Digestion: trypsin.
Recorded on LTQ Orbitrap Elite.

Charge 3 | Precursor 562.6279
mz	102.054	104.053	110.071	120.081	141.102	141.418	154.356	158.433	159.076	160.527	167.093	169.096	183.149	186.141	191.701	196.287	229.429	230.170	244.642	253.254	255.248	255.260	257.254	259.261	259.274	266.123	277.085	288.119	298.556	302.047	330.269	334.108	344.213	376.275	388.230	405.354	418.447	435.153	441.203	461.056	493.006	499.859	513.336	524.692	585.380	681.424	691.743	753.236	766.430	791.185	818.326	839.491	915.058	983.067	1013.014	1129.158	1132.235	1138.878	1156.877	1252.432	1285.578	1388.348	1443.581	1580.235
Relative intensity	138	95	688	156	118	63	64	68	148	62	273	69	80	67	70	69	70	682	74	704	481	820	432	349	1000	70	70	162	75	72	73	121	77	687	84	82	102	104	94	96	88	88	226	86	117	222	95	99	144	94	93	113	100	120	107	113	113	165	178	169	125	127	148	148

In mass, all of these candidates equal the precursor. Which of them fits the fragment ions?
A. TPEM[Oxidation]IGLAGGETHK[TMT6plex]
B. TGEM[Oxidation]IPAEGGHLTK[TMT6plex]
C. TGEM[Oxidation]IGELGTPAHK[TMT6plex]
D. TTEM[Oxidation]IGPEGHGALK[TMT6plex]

The peptide is TGEM[Oxidation]IGELGTPAHK[TMT6plex] (C). Matched b and y ions: 2 for A, 4 for B, 7 for C and 1 for D.

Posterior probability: 99%
Marked peaks: immonium E 102.05; immonium M 104.05; immonium H 110.07; b2 159.08; cleaved tag 230.17; b3 288.12; internal GEM[Oxidation] 334.11; y1 376.28; b4 435.15; y2 513.34; y4 681.42; y6 839.49